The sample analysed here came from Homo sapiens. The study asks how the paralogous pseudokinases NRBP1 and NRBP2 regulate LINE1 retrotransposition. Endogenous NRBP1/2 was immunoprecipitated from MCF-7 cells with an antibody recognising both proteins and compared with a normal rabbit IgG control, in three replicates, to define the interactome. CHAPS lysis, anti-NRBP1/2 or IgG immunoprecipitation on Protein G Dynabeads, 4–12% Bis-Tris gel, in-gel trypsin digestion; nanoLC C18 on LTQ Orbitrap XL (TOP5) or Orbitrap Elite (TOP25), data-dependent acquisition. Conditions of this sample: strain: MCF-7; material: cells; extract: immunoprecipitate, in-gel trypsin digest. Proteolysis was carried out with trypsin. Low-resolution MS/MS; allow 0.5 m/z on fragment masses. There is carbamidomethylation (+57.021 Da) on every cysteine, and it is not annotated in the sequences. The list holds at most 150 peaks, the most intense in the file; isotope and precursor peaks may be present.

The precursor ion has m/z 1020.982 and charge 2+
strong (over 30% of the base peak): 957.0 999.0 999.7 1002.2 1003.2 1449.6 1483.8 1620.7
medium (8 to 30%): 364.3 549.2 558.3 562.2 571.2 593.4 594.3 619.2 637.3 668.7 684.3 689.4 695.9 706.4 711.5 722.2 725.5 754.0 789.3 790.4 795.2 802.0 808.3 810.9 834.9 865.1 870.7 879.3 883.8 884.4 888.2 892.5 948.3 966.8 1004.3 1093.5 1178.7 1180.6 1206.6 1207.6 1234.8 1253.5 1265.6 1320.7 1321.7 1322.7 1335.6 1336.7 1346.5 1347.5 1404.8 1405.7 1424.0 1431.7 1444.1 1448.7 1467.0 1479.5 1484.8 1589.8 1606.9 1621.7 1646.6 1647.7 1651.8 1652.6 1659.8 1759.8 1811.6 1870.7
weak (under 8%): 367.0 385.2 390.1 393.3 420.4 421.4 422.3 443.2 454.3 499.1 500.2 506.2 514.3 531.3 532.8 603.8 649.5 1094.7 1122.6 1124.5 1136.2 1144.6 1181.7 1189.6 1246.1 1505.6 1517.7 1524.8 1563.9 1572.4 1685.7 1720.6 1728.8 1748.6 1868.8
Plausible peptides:
- (+26.02)-TGVHHYSGNNIELGTACGK (confidence 0.85)
Modifications: an acetaldehyde adduct on the N-terminus
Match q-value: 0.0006
From protein: Large ribosomal subunit protein eL30 (RPL30, P62888)
Species: Homo sapiens
Neutral mass: 2039.949 Da
Residues whose order the peaks leave open: T1-H4, G8-N10, G14-T15, C17-K19
Fragment ions: 1483.8 y14; 1620.7 y15; 1449.6 b13+i; 1335.6 b12; 1448.7 b13; 1484.8 y14+i; 558.3 b5; 1320.7 y13; 706.4 y7; 790.4 b7-H2O; 1093.5 b10; 1336.7 b12+i; 1206.6 b11; 1606.9 b15; 1621.7 y15+i; 364.3 y3; 593.4 y6; 1321.7 y13+i; 808.3 b7; 810.9 y15(2+); 1207.6 b11+i; 1431.7 b13-NH3; 1659.8 b16-H2O; 1589.8 b15-NH3; 1189.6 b11-NH3; 603.8 b11(2+); 393.3 a4; 1094.7 b10+i